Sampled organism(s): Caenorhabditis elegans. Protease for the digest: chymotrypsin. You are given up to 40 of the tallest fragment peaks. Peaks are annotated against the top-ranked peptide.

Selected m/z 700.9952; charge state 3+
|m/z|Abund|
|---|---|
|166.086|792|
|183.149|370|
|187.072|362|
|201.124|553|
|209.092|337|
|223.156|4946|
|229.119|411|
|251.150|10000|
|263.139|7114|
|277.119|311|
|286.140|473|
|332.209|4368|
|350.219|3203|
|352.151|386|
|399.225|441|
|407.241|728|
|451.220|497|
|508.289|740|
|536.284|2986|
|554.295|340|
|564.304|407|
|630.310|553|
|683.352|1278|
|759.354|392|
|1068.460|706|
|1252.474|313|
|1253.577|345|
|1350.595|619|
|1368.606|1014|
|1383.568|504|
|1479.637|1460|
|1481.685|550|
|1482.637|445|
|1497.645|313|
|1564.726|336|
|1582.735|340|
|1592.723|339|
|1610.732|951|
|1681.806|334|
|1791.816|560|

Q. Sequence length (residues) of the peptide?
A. The peptide has 19 residues.

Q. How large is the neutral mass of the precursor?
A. With 1.00728 as the proton mass, (m/z − 1.00728) × 3 = 2099.964 Da.

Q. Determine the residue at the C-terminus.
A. F = phenylalanine.

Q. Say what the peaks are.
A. {"166.086": "y_1 +F", "263.139": "y_2 +P", "630.310": "b_6", "759.354": "b_7 +E", "1068.460": "b_10 +HGD", "1253.577": "b_12 +GK", "1368.606": "b_13 +D", "1481.685": "b_14 +I", "1610.732": "b_15 +E", "1350.595": "b_13-H2O", "1592.723": "b_15-H2O", "1582.735": "a_15", "286.140": "int. VGE"}

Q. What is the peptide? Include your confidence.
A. KVGETDEHGDGKDIEVEPF 99%

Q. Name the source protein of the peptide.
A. CCHC-type domain-containing protein (egc-2, Q18244), residues 186 to 204.

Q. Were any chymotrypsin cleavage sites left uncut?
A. Missed sites: 0.

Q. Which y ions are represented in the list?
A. y1 and y2.